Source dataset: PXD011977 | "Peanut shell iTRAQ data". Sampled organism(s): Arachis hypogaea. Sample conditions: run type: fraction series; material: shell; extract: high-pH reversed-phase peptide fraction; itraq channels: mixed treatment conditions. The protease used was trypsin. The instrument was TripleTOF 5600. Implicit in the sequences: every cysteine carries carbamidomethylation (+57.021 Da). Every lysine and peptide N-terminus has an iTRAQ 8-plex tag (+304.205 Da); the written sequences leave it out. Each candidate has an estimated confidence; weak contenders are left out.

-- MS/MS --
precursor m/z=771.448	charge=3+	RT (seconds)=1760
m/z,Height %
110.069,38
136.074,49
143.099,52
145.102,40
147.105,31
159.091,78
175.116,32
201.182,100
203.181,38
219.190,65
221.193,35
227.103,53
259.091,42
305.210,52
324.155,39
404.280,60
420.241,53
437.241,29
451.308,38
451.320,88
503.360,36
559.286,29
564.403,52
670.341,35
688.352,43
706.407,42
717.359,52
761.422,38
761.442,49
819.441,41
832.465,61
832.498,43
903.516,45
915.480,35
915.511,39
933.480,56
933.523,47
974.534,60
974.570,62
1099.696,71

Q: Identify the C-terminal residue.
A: That is lysine (K).

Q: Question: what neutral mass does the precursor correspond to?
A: The value is 2311.322 Da, the product of (m/z − 1.00728) and 3.

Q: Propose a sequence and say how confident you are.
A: VVEEAAAPAAPPEIVLK (99%)

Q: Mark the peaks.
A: tag ion (305.21); int. PPE (324.16); b1 (404.28); int. PPEI (437.24); y1 (451.32); y2 (564.40); b4 (761.44); b5 (832.47); y14-17^2+ (832.50); b6 (903.52); b7 (974.53); y7 (1099.70)

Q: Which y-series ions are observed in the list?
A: y1, y2 and y7.

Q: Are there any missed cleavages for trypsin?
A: It has none.